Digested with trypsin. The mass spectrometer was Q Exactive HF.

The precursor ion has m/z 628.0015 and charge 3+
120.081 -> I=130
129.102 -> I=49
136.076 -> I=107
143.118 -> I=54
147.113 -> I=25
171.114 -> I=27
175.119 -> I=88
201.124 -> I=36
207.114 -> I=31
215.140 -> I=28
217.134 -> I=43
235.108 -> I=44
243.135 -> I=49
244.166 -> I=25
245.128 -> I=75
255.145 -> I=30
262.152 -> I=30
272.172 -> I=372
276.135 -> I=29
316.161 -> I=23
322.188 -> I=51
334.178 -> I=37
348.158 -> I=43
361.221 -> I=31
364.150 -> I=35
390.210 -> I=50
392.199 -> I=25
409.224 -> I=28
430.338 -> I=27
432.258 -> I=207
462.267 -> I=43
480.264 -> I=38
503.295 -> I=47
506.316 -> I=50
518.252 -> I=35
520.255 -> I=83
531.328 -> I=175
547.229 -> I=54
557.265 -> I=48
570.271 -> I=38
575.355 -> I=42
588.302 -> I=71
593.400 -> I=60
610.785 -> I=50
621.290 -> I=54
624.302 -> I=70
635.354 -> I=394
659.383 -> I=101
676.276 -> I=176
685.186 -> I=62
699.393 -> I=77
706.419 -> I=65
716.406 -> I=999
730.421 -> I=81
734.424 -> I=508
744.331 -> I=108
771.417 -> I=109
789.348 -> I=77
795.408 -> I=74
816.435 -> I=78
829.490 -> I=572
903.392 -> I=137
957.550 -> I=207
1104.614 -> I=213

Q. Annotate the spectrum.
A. imm(F) 120.081, imm(Y) 136.076, a2 143.118, b2 171.114, y1 175.119, internal YA-CO 207.114, internal YA 235.108, y2-NH3 245.128, y2 262.152, internal FQ 276.135, b3 334.178, y3 361.221, internal YAE 364.150, internal PFF 392.199, y4 432.258, internal PFFQ 520.255, y5 531.328, y6 659.383, y7 716.406, y8 829.490, y9 957.550, y10 1104.614

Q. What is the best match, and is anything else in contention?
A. AVYAEPFFQLGQVAVSR
Confidence: firm
Likely also present: AHLLAEVIENLEC[+57.0215]DPR (3+), giving y2 272.172, b3 322.188, y4 547.229, b6 635.354, y5 676.276, b7 734.424